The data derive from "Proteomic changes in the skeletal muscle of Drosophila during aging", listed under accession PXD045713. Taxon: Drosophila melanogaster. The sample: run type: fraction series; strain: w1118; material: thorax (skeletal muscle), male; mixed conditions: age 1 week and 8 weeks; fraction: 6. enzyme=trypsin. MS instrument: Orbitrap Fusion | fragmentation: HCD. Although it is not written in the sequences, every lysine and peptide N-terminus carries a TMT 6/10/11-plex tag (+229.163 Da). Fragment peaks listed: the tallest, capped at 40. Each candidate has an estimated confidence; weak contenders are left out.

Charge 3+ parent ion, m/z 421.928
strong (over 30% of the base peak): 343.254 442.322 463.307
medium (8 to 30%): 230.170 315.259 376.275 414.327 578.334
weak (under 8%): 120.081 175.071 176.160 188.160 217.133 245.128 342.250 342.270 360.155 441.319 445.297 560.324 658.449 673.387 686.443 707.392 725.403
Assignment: LVPFDSK, very strong
Modified residues: only the fixed ones | Elemental formula: C54[13C]8H100N10[15N]2O15 | Calculated monoisotopic mass: 1262.7640 Da | Matched intensity: 97% | Backbone bonds with an ion: 6 of 6
Ions assigned:
| m/z | ion |
|---|---|
| 120.08 | imm(F) |
| 217.13 | PF-CO internal |
| 230.17 | whole tag |
| 245.13 | PF internal |
| 315.26 | a1 |
| 343.25 | b1 |
| 360.16 | PFD internal |
| 376.28 | y1 |
| 414.33 | a2 |
| 442.32 | b2 |
| 445.30 | y2-H2O |
| 463.31 | y2 |
| 560.32 | y3-H2O |
| 578.33 | y3 |
| 658.45 | a4 |
| 686.44 | b4 |
| 707.39 | y4-H2O |
| 725.40 | y4 |